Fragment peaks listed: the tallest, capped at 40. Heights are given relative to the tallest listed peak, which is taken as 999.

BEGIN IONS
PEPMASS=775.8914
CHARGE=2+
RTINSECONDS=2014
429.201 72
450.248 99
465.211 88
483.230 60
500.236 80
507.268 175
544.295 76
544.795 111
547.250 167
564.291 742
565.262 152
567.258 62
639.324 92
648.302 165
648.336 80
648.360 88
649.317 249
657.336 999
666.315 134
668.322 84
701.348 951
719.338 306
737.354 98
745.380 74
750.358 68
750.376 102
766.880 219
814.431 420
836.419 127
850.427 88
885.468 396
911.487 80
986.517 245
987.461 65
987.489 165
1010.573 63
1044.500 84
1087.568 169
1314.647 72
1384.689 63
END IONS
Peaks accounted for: y7 (850.43), b6 (701.35), b7 +L (814.43), b8 +A (885.47), y5-H2O (648.30), y6-H2O (719.34), precursor-H2O^2+ (766.88)
Peptide: DELNKTLAMTMQR (prob. 0.35); else another sequence or form (prob. 0.65)

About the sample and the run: The origin of the sample is Homo sapiens. Sample conditions: material: cerebral cortex; clinical group: chronic traumatic encephalopathy; extract: sarkosyl-insoluble fraction. The enzyme used for digestion was trypsin. Which instrument? timsTOF Pro.